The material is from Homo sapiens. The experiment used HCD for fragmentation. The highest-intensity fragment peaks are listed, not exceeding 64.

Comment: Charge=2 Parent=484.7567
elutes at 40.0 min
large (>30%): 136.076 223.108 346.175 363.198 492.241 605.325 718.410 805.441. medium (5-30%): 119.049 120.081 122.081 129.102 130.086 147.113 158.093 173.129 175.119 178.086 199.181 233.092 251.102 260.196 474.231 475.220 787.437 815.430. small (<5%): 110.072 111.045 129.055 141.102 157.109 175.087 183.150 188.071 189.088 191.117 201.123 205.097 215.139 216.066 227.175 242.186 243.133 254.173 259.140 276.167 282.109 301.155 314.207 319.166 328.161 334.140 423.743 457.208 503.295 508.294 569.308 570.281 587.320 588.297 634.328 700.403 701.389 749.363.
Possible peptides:
1. YSLLESTR (prob. 0.99)
Modifications: none
Error: +1.4 ppm
Observed mass: 967.499 Da
What each peak is: 136.08 (imm. Y), 157.11 (y1-H2O), 158.09 (y1-NH3), 173.13 (int. SL-CO), 175.12 (y1), 189.09 (int. ST), 199.18 (int. LL-CO), 201.12 (int. SL), 215.14 (int. LE-CO), 223.11 (a2), 227.18 (int. LL), 233.09 (b2-H2O), 243.13 (int. LE), 251.10 (b2), 259.14 (y2-NH3), 276.17 (y2), 314.21 (int. SLL), 346.18 (b3-H2O), 363.20 (y3), 474.23 (y4-H2O), 492.24 (y4), 587.32 (y5-H2O), 588.30 (b5-H2O), 605.33 (y5), 700.40 (y6-H2O), 701.39 (y6-NH3), 718.41 (y6), 787.44 (y7-H2O), 805.44 (y7)